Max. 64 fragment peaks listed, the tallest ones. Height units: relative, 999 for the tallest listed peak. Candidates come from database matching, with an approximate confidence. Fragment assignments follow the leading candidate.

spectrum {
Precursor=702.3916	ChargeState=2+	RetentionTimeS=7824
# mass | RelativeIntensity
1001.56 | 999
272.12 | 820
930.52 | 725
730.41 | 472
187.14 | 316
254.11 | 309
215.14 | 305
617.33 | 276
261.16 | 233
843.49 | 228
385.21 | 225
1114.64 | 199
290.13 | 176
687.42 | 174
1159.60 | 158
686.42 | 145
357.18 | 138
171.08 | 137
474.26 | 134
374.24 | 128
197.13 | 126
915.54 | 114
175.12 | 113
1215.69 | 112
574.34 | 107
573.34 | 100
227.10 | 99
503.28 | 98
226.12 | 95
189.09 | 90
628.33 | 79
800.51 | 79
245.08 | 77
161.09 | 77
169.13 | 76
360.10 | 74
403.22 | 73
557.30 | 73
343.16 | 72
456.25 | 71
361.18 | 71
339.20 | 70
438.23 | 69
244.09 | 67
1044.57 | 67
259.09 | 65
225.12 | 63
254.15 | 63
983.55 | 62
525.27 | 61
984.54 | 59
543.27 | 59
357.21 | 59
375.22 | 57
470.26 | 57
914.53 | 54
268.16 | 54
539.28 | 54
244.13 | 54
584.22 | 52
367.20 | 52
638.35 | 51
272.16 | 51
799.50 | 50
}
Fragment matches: 261.16 -> y2 +NK, 374.24 -> y3 +I, 503.28 -> y4 +E, 617.33 -> y5 +N, 730.41 -> y6 +I, 843.49 -> y7 +I, 930.52 -> y8 +S, 1001.56 -> y9 +A, 1114.64 -> y10 +I, 1215.69 -> y11 +T, 189.09 -> b2 +ST, 290.13 -> b3 +T, 403.22 -> b4 +I, 244.13 -> y2-17, 357.21 -> y3-17, 983.55 -> y9-18, 984.54 -> y9-17, 171.08 -> b2-18, 272.12 -> b3-18, 385.21 -> b4-18, 456.25 -> b5-18, 543.27 -> b6-18, 161.09 -> a2, 375.22 -> a4, 187.14 -> int TI-28, 197.13 -> int TI-18, 215.14 -> int TI, 244.09 -> int NE, 254.15 -> int IAS-18, 272.16 -> int IAS, 357.18 -> int INE, 470.26 -> int IINE
Best hit: STTIASIINEINK, secure
Calculated monoisotopic mass: 1402.7668 Da | Precursor mass error: +1.3 ppm | Share of listed intensity explained: 69% | Protein: Twitching mobility protein (pilU, O67906) | Position in protein: 140-152 | Organism: Aquifex aeolicus | Order not shown by the fragments: S1-T2, N12-K13
Likely also present: ELDEDILVIADR (2+, m/z 700.87): 175.12 -> y1, 361.18 -> y3, 474.26 -> y4, 573.34 -> y5, 686.42 -> y6, 799.50 -> y7, 914.53 -> y8

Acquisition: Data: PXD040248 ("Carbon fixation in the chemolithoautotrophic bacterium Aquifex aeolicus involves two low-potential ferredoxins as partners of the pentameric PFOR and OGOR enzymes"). The sample was prepared from Aquifex aeolicus. Sample details: strain: VF5; material: cells; medium: SME mineral medium with thiosulfate under H2/CO2; time: late exponential phase; extract: total protein extract (5% SDS), S-Trap digestion. Enzymatic digestion was performed using trypsin. MS2 spectra: HCD, acquired on Q Exactive.